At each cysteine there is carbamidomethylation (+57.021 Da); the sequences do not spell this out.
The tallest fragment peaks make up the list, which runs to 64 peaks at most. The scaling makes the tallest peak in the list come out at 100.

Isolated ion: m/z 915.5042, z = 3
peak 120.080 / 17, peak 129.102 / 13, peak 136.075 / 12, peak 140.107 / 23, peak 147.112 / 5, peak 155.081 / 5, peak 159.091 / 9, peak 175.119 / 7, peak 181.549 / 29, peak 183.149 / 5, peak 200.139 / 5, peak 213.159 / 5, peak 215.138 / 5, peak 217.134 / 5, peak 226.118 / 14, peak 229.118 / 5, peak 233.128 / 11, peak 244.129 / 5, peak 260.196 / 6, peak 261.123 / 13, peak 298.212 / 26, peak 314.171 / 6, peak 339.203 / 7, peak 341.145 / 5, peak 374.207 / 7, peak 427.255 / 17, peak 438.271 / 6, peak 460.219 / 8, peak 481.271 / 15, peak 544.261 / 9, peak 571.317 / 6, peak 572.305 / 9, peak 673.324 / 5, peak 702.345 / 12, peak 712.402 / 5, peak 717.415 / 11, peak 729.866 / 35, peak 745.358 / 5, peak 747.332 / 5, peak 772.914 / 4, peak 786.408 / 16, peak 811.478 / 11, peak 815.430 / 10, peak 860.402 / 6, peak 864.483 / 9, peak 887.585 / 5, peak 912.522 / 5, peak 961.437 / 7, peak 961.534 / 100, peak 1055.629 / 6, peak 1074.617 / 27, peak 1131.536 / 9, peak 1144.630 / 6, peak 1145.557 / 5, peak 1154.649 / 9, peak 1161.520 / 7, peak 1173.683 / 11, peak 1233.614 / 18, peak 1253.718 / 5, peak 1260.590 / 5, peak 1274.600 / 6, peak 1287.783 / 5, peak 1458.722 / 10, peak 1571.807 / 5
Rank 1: IK[Propionyl]EWVDKYDPGALVIPFSGALELK (0.90)
Elemental formula: C131H202N28O36
Precursor mass error: +2.6 ppm
Share of listed intensity explained: 61%
Bonds covered: 12 of 23
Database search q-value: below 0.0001
Protein match: Obg-like ATPase 1 (OLA1, Q9NTK5)
Species: Homo sapiens
Residues the ladder does not order: I1-K2, W4-V5, D6-D9, P10-A12, S18-E22
Explained peaks:
m/z 120.08: imm(F)
m/z 129.10: y1-H2O
m/z 136.08: imm(Y)
m/z 147.11: y1
m/z 155.08: int. PG
m/z 159.09: imm(W)
m/z 213.16: int. LV
m/z 226.12: int. PGA
m/z 244.13: int. DK
m/z 260.20: y2
m/z 298.21: b2
m/z 314.17: int. K[Propionyl]E
m/z 339.20: int. PGAL
m/z 341.15: int. DPGA
m/z 427.26: b3
m/z 438.27: int. PGALV
m/z 460.22: int. PFSGA
m/z 481.27: y9 2+
m/z 712.40: b5
m/z 717.42: y7
m/z 729.87: b12 2+
m/z 786.41: b13 2+
m/z 864.48: y8
m/z 961.53: y9
m/z 1074.62: y10
m/z 1173.68: y11
m/z 1233.61: b9
m/z 1458.72: b12
m/z 1571.81: b13

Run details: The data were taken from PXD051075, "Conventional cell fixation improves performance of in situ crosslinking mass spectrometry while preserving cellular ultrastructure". The study covers Escherichia coli and Homo sapiens. Digest: trypsin. MS2 spectra: HCD, acquired on Orbitrap Eclipse.